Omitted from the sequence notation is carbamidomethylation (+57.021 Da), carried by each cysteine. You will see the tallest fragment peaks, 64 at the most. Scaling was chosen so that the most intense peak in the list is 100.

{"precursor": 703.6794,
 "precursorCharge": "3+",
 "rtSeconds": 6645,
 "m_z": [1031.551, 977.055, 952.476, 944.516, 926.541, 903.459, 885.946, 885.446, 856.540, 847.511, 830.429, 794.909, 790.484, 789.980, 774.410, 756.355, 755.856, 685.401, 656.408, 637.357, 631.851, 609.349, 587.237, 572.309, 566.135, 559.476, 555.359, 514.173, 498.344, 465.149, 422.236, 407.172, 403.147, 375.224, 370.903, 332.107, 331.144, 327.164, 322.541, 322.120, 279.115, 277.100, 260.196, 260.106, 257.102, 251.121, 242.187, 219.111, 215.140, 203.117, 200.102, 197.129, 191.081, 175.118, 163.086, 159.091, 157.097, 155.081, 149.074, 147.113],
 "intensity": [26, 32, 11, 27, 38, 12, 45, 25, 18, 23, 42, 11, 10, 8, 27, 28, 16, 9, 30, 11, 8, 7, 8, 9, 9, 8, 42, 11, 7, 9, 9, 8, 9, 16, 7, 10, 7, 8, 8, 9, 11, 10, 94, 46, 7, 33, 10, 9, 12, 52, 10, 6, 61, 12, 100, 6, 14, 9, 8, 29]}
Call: (carb)-FMQASEDLLKEHYVDLK (99%)
Calculated mass: 2108.0248 Da
Mass error: -4.0 ppm
Cleavages seen: 11 of 16
Source protein: Nucleoside diphosphate kinase A (NME1, P15531)
Organism: Homo sapiens
Assignments:
147.113 y1
260.196 y2
375.224 y3
637.357 y5
774.410 y6
903.459 y7
1031.551 y8
794.909 y13++
830.429 y14++
191.081 b1
322.120 b2
242.187 y2-H2O
885.446 y7-H2O
885.946 y15-NH3++
163.086 a1
200.102 internal-QA
260.106 internal-MQ
331.144 internal-MQA
332.107 internal-SED
403.147 internal-ASED

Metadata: The sample comes from Homo sapiens. Proteins were proteolysed with trypsin. The peptide ions were fragmented by HCD.